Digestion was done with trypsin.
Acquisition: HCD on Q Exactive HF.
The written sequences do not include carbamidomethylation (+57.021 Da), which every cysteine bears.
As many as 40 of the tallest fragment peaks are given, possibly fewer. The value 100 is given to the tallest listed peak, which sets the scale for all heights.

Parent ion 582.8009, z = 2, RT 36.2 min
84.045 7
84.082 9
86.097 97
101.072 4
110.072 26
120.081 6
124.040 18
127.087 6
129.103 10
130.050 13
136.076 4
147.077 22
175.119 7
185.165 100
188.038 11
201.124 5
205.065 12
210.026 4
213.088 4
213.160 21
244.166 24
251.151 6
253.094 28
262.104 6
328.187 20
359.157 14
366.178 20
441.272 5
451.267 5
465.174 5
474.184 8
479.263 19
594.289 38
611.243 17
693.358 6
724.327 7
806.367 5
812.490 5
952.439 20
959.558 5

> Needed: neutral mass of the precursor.
1163.587 Da, which is the difference m/z − 1.00728 multiplied by 2.

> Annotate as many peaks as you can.
185.165 a2, 86.097 imm(L/I), 253.094 internal-HD, 110.072 imm(H), 147.077 y1, 213.160 b2, 952.439 y8, 366.178 internal-LHD, 328.187 b3, 479.263 internal-DILH, 611.243 y5, 359.157 y3, 130.050 y1-NH3, 474.184 y4, 84.045 imm(Q-NH3), 724.327 y6, 251.151 internal-LH, 262.104 y2, 465.174 internal-HDPD, 441.272 b4, 101.072 imm(Q), 213.088 internal-DP

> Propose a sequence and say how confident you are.
LVDILHDPDQ
Confidence: 99%

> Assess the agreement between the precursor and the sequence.
The error is +4.3 ppm relative to the theoretical m/z of 582.7984.

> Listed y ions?
y1, y2, y3, y4, y5, y6 and y8.